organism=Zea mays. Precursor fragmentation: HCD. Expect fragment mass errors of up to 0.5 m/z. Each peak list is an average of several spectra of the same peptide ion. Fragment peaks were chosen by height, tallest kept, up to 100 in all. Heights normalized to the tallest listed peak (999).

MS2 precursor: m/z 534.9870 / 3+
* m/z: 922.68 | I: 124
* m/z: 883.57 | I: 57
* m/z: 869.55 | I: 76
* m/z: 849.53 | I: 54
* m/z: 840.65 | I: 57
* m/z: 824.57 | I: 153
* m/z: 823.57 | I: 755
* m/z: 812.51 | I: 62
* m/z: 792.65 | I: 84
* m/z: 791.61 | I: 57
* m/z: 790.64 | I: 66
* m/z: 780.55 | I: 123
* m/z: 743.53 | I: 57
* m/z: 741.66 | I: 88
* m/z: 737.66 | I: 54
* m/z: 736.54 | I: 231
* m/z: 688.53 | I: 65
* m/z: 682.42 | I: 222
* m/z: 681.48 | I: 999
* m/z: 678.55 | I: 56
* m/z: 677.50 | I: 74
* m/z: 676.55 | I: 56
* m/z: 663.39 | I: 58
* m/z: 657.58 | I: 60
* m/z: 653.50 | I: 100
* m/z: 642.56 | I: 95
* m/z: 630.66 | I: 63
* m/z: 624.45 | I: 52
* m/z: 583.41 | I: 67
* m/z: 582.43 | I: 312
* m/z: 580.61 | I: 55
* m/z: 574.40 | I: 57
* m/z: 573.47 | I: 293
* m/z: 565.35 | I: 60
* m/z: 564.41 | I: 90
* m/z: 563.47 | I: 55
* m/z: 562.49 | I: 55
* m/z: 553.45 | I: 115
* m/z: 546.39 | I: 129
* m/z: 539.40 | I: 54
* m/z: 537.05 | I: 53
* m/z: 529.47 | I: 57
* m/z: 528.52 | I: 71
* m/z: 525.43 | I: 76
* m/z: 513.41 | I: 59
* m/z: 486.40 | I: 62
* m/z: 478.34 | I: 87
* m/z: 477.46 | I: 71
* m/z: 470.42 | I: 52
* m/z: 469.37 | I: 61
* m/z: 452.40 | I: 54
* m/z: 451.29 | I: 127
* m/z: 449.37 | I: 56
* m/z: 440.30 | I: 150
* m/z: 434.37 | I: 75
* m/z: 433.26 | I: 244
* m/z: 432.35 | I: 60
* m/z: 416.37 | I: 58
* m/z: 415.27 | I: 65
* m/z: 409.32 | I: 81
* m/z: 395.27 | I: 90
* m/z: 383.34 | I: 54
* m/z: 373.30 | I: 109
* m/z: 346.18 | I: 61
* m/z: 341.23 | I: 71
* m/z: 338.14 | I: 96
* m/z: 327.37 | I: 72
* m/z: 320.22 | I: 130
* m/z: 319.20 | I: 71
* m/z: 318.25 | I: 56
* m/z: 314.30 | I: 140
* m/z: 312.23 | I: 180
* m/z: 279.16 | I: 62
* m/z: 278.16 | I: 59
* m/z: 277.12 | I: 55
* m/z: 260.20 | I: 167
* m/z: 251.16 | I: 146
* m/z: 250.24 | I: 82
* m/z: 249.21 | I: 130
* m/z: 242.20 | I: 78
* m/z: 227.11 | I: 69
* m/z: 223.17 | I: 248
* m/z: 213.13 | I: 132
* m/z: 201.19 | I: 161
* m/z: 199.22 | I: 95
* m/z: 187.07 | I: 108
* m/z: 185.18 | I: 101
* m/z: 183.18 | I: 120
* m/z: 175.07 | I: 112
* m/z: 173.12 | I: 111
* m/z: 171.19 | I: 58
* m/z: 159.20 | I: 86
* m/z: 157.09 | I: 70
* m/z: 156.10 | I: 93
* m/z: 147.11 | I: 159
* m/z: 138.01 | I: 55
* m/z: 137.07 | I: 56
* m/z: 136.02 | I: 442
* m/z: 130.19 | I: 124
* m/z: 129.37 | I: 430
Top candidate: AGLKPDVVSYSLLIK
Est. probability: 99%
Mods: none | Monoisotopic mass: 1601.9392 Da | Bond coverage: 10 of 14
Ion assignments: b7 or y12(2+) = 681.48, y7 = 823.57, imm. Y = 136.02, b6 = 582.43, y5 = 573.47, y6 = 736.54, y2 = 260.20, y1 = 147.11, y7 iso1 = 824.57, y8 = 922.68, b8 = 780.55, y3 = 373.30, b6-H2O = 564.41, b3 = 242.20, b7(2+) = 341.23, b6 iso1 = 583.41, y4 = 486.40, y4-NH3 = 469.37, y5 iso1 = 574.40, b5-H2O = 449.37, b9-H2O = 849.53, y6 iso1 = 737.66